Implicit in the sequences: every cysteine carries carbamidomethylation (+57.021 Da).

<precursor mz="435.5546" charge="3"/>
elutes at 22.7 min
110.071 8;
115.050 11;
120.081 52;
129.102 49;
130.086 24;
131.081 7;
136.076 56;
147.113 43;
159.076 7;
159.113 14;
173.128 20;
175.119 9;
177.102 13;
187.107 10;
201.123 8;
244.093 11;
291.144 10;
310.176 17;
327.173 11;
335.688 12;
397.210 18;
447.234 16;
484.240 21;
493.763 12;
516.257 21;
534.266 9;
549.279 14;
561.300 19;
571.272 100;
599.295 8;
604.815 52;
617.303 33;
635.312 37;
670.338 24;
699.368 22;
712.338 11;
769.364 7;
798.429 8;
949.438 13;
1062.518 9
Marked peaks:
| m/z | ion |
|---|---|
| 115.050 | int GG |
| 120.081 | immonium F |
| 129.102 | y1-H2O |
| 130.086 | y1-NH3 |
| 136.076 | immonium Y |
| 147.113 | y1 |
| 159.113 | int VS-CO |
| 173.128 | int TV-CO |
| 187.107 | int VS |
| 201.123 | int TV |
| 310.176 | y2 |
| 397.210 | y3 |
| 447.234 | b5 |
| 484.240 | y4 |
| 516.257 | b6-H2O |
| 534.266 | b6 |
| 571.272 | y5 |
| 617.303 | b7-H2O |
| 635.312 | b7 |
| 670.338 | y6 |
| 1062.518 | y10 |
Matches:
1. KGGGFSTVSSSYK, probability 0.99
Calculated monoisotopic mass: 1303.6408 Da
Mass error: +0.9 ppm
Explained intensity: 70%
Bond coverage: 9 of 12
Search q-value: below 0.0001
Observed mass: 1303.642 Da

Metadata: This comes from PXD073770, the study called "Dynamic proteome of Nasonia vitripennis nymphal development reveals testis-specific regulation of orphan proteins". Taxonomy: Nasonia vitripennis. Protein digestion was performed with trypsin. The measurements were made on Q Exactive HF.